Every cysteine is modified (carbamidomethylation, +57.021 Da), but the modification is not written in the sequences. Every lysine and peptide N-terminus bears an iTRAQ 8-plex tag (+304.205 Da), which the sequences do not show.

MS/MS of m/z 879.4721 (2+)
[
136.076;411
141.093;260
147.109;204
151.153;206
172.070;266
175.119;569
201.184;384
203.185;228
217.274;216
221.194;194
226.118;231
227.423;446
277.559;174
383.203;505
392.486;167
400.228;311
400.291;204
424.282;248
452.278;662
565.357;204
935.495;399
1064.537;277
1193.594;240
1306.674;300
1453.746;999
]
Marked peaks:
- 175.119: y1
- 400.228: y3
- 935.495: y8
- 1064.537: y9
- 1193.594: y10
- 1306.674: y11
- 452.278: b1
- 565.357: b2
- 383.203: y3-NH3
- 424.282: a1
- 226.118: int PQ
- 136.076: imm Y
Peptide call: FLEEYLSATPQR
Posterior probability: 0.99
Runners-up: none
Mods: only the fixed ones
Formula: C73[13C]7H124N19[15N]O24
Calculated monoisotopic mass: 1756.9303 Da
Precursor mass error: -0.3 ppm
Matched intensity: 52%
Backbone bonds with an ion: 6 of 11
Residues whose order the peaks leave open: Y5-T9, P10-Q11

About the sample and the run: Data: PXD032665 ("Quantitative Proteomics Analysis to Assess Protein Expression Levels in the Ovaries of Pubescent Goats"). The sample comes from Capra hircus. Conditions of this sample: strain: Anhui white goat; material: ovary; itraq mix: prepubertal and pubertal ovaries. Peptides were produced with trypsin as the protease. Note that the instrument was Q Exactive HF.